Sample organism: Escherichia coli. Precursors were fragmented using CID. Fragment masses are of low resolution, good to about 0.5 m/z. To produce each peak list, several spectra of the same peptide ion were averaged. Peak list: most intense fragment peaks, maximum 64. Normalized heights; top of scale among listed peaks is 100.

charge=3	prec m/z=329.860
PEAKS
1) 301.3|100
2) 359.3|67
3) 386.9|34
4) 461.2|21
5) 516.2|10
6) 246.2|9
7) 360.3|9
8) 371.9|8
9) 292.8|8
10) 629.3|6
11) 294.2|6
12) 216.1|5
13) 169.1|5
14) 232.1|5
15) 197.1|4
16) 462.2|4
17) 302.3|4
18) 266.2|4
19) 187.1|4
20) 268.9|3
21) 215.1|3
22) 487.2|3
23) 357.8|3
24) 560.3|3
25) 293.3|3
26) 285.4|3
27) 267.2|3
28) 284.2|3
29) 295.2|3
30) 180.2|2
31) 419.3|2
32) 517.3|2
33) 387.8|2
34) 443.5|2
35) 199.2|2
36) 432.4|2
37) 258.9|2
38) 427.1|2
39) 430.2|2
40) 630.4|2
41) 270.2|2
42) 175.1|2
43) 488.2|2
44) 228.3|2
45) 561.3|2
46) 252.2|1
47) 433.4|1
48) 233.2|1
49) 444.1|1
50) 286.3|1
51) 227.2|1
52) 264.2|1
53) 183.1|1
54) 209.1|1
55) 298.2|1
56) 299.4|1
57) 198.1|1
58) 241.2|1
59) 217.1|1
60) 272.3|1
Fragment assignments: 246.2 is y2, 359.3 is y3, 301.3 is y5²⁺, 386.9 is b4, 516.2 is b5, 629.3 is b6, 371.9 is b7²⁺, 360.3 is y3 13C, 387.8 is b4 13C, 517.3 is b5 13C, 630.4 is b6 13C
Peptide matches:
  MVVGELLAR	80%
  FRDPILAR	10%